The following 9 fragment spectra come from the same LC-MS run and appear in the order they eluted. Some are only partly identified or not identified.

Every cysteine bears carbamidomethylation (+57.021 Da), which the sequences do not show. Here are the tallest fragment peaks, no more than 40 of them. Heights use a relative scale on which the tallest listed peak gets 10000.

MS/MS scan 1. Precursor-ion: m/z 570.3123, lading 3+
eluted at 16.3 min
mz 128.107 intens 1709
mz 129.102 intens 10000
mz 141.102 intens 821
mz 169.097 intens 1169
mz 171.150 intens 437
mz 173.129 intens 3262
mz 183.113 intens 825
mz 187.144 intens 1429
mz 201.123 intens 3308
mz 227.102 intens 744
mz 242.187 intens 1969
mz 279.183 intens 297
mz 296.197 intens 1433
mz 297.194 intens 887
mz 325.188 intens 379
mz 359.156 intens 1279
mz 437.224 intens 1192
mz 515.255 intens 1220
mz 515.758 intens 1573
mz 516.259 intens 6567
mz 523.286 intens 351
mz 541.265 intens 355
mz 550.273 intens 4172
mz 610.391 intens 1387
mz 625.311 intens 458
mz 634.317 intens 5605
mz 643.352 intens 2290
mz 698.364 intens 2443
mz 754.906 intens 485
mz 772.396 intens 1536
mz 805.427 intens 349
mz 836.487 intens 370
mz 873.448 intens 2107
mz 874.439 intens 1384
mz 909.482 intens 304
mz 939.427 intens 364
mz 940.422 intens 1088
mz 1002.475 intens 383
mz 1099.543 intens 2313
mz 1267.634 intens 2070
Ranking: {"VTIKPAPETEKRPQD": "confident"}
Backbone bonds with an ion: 11 of 14 | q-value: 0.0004
Identified fragments: int. PA-CO (141.102); int. PA (169.097); a2+ (173.129); b2-H2O+ (183.113); b2+ (201.123); int. PE (227.102); int. IK (242.187); b3-H2O+ (296.197); int. KPA (297.194); y3+ (359.156); y7++ (437.224); y4+ (515.255); y9-H2O++ (541.265); y9++ (550.273); b6+ (610.391); y11-H2O++ (625.311); y11++ (634.317); y5+ (643.352); y12++ (698.364); y13++ (754.906); y6+ (772.396); y14++ (805.427); b8+ (836.487); y7+ (873.448); y8+ (1002.475); y9+ (1099.543); y11+ (1267.634)

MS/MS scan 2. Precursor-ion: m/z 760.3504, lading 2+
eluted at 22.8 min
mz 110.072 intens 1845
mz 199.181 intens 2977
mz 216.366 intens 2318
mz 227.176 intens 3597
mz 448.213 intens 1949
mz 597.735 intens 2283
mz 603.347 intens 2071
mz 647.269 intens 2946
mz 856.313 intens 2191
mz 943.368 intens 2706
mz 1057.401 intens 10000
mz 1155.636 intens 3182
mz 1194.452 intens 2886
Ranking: {"LIVHNGYCDGRSE": "probable"}
Backbone bonds with an ion: 5 of 12 | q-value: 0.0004
Identified fragments: Imm-H (110.072); a2+ (199.181); b2+ (227.176); y4+ (448.213); y10++ (597.735); y11++ (647.269); y8+ (943.368); y9+ (1057.401); y10+ (1194.452)

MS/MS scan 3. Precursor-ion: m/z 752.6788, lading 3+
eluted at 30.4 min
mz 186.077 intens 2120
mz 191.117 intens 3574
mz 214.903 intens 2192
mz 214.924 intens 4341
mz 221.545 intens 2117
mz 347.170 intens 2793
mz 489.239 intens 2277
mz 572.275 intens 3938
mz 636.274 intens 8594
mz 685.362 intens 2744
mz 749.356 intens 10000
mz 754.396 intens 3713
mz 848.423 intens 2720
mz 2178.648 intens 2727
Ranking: {"AFQYHSKEQ(+0.98)QCVIM(+15.99)AENR": "possible", "AFQYHSKEQQ(+0.98)CVIM(+15.99)AENR": "unlikely", "AFQYHSKEQQCVIM(+15.99)AENR as its M+1 isotope": "unlikely"}
Identified fragments, assuming the first: a2+ (191.117); b3+ (347.170); y4+ (489.239); y5-CH4SO+ (572.275); y5+ (636.274); y6-CH4SO+ (685.362); y6+ (749.356); y7+ (848.423)

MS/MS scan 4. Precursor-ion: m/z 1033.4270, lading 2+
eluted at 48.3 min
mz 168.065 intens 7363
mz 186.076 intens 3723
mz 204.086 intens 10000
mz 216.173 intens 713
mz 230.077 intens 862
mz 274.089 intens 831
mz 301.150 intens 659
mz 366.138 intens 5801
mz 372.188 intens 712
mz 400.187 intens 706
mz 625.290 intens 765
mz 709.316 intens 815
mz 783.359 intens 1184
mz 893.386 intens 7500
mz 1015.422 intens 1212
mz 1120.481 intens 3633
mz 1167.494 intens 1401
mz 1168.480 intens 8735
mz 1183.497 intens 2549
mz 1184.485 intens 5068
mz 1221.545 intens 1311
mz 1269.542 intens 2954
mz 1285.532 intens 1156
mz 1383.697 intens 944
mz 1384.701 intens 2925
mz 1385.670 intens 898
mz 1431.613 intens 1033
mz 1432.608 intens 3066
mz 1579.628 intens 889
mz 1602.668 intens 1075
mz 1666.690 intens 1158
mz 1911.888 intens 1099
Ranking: {"GGDVASM(+15.99)YTPNAQYCQ(+0.98)MR": "unlikely", "GGDVASM(+15.99)YTPNAQ(+0.98)YCQMR": "unlikely", "GGDVASM(+15.99)YTPN(+0.98)AQYCQMR": "unlikely"}
Identified fragments, assuming the first: b3+ (230.077); a5+ (372.188); b5+ (400.187); y9+ (1168.480); y10+ (1269.542); y11+ (1432.608); y12+ (1579.628); y13-CH4SO+ (1602.668); y13+ (1666.690)

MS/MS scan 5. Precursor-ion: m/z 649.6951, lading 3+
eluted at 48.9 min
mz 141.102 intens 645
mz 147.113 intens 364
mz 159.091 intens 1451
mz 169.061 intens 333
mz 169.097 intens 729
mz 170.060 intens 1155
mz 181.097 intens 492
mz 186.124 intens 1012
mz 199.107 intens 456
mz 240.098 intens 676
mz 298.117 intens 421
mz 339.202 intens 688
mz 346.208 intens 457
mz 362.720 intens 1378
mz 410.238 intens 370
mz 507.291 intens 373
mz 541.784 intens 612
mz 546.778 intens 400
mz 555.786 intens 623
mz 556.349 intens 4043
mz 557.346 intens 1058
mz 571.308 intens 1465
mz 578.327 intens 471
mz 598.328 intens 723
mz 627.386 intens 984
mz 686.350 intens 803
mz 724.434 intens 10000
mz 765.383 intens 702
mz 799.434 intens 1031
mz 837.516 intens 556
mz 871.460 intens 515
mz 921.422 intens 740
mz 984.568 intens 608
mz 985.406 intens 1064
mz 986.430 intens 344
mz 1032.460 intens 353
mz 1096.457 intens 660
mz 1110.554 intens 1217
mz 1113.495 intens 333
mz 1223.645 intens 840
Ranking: {"AN(-17.03)AGKPKDPTFIPAPIQAK": "likely"}
Identified fragments: int. PA-CO (141.102); y1+ (147.113); b2+ (169.061); int. PA (169.097); int. PT-H2O (181.097); int. GK (186.124); int. PT (199.107); b3+ (240.098); int. PIQ (339.202); y3+ (346.208); y7++ (362.720); int. APIQ (410.238); int. PAPIQ (507.291); b11-H2O++ (546.778); b11++ (555.786); y5+ (556.349); int. PAPIQA (578.327); y6+ (627.386); int. PKDPTF (686.350); y7+ (724.434); b8+ (765.383); y8+ (837.516); b11+ (1110.554); b12+ (1223.645)

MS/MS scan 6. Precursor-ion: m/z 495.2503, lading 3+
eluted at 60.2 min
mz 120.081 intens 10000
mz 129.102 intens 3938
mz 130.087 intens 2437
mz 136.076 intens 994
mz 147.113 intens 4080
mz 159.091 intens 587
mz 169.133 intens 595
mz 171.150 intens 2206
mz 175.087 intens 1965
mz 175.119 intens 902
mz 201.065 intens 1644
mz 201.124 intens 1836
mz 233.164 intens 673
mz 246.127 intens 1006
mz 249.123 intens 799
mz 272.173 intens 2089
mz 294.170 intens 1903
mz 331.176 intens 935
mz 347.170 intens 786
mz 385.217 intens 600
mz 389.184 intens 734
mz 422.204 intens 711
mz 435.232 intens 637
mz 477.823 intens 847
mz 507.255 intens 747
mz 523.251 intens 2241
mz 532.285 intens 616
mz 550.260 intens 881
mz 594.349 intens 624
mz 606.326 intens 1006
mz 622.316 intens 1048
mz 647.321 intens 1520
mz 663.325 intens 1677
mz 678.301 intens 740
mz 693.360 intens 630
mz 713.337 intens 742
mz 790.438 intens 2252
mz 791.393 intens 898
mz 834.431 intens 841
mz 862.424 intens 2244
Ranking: {"IDRFMQAVTGW(+31.99)K": "probable"}
Backbone bonds with an ion: 8 of 11 | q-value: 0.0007
Identified fragments: Imm-F (120.081); y1-H2O+ (129.102); y1-NH3+ (130.087); y1+ (147.113); Imm-W (159.091); a2+ (201.124); y2-H2O+ (347.170); b3+ (385.217); y3+ (422.204); y4+ (523.251); b4+ (532.285); y9++ (550.260); y5+ (622.316); b5+ (663.325); y6+ (693.360); b6+ (791.393); a7+ (834.431); b7+ (862.424)

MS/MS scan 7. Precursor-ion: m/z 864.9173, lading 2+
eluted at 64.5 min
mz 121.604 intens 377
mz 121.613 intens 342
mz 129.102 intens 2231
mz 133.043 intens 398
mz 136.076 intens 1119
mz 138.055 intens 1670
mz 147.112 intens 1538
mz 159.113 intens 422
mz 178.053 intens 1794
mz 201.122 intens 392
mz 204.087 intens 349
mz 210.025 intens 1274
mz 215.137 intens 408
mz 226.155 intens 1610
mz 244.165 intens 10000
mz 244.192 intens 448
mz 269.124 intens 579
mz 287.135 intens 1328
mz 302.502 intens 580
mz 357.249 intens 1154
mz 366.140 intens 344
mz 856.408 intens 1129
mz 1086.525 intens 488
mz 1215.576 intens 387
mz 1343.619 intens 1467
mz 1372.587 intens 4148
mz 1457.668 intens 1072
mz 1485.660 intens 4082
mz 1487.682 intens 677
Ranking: {"ANTVQEATFQMELPK, carrying a sodium ion in place of a proton (+21.982 Da) at an undetermined site": "probable"}
Identified fragments: y1-H2O+ (129.102); y1+ (147.112); int. TV (201.122); y2-H2O+ (226.155); y2+ (244.165); b3-H2O+ (269.124); b3+ (287.135); y3+ (357.249); prec-NH3++ (856.408); y9+ (1086.525); y10+ (1215.576); y11+ (1343.619); b12+ (1372.587); a13+ (1457.668); b13+ (1485.660)

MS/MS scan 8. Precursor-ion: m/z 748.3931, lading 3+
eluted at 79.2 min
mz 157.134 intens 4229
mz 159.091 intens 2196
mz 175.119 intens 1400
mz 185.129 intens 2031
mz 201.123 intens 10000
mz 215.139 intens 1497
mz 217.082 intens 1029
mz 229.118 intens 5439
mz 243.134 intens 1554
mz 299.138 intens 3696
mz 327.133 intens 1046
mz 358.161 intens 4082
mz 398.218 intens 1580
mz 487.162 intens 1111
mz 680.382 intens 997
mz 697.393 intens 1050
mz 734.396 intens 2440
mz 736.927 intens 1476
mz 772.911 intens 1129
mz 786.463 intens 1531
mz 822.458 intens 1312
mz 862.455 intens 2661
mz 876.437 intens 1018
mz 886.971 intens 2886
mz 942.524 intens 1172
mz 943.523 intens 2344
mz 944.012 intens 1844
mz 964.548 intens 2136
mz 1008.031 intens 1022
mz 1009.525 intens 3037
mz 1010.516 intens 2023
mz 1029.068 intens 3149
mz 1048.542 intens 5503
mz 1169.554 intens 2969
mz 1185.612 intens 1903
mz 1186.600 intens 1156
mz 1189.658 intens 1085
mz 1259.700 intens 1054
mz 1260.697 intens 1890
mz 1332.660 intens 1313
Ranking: {"DLEIEVVLFHPNYNIN(+0.98)GKK": "possible", "DLEIEVVLFHPNYN(+0.98)INGKK": "unlikely", "DLEIEVVLFHPN(+0.98)YNINGKK": "unlikely"}
Identified fragments, assuming the first: a2+ (201.123); int. LE-CO (215.139); b2+ (229.118); int. LE (243.134); b3+ (358.161); int. LFH (398.218); y13++ (772.911); y14++ (822.458); y15++ (886.971); y16++ (943.523); y17++ (1008.031); y9+ (1048.542); y10+ (1185.612); y11+ (1332.660)

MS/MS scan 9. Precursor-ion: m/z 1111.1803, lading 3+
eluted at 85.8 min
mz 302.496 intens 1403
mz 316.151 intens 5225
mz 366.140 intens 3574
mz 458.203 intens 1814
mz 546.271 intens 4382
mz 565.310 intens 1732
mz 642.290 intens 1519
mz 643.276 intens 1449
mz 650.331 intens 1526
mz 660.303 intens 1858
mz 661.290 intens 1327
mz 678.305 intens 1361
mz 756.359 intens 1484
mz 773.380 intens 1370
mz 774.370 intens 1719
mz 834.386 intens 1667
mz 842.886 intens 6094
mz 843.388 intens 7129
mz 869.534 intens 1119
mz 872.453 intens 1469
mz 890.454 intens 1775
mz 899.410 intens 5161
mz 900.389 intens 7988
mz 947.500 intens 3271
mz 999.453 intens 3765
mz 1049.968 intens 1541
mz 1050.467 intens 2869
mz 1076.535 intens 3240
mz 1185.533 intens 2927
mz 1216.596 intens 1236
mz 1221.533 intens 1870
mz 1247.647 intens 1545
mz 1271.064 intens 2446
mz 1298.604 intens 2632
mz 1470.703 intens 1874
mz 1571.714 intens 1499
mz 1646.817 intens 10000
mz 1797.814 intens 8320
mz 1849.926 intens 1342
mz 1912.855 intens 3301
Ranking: {"SLDFNTLVDN(+0.98)ISVDPETGDLWVGCHPNGMK": "probable"}
Backbone bonds with an ion: 13 of 29 | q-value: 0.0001
Identified fragments: b3+ (316.151); y5+ (546.271); b6-H2O+ (660.303); b6-NH3+ (661.290); b6+ (678.305); b7-H2O+ (773.380); b7-NH3+ (774.370); b8-H2O+ (872.453); b8+ (890.454); y16++ (899.410); y8+ (900.389); y9+ (999.453); y19++ (1049.968); y19++ isotope (1050.467); y10+ (1185.533); b11-NH3+ (1216.596); y22++ (1221.533); y23++ (1271.064); y11+ (1298.604); y14+ (1571.714); y16+ (1797.814); y17+ (1912.855)

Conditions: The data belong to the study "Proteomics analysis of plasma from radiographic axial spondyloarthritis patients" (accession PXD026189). Species sampled: Homo sapiens. The sample: material: depleted plasma; treatment: adalimumab; clinical group: axial spondyloarthritis, responder. The enzyme used for digestion was trypsin. Spectra were acquired on Q Exactive HF.